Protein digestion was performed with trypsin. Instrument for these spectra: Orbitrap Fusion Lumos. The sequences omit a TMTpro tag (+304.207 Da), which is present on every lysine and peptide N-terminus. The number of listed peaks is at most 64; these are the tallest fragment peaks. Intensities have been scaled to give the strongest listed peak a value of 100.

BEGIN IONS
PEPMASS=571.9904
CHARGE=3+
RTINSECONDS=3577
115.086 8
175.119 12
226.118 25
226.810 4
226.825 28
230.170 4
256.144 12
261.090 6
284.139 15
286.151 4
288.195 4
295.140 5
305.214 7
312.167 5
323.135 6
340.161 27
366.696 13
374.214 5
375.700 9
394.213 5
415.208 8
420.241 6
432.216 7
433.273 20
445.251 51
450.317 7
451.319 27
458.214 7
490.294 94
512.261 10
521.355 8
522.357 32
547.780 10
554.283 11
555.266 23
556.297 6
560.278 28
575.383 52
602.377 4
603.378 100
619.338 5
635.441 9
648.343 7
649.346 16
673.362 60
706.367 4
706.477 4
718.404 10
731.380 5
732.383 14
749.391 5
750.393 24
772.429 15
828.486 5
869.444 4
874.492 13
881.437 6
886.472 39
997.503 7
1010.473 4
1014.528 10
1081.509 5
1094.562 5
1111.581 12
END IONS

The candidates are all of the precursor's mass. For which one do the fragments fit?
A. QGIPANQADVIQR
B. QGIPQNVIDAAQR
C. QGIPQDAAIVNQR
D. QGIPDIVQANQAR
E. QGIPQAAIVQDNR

Candidate B. b and y ions with a match: 7 for A, 14 for B, 9 for C, 8 for D and 9 for E.

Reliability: 0.99
Explained peaks: 175.119 -> y1, 226.118 -> int PQ, 286.151 -> y2-NH3, 305.214 -> whole tag, 340.161 -> int PQN, 374.214 -> y3, 433.273 -> b1, 445.251 -> y4, 490.294 -> b2, 547.780 -> y10-NH3²⁺, 556.297 -> y10²⁺, 560.278 -> y5, 575.383 -> a3, 603.378 -> b3, 673.362 -> y6, 772.429 -> y7, 828.486 -> b5, 869.444 -> y8-NH3, 886.472 -> y8, 997.503 -> y9-NH3, 1014.528 -> y9, 1094.562 -> y10-NH3, 1111.581 -> y10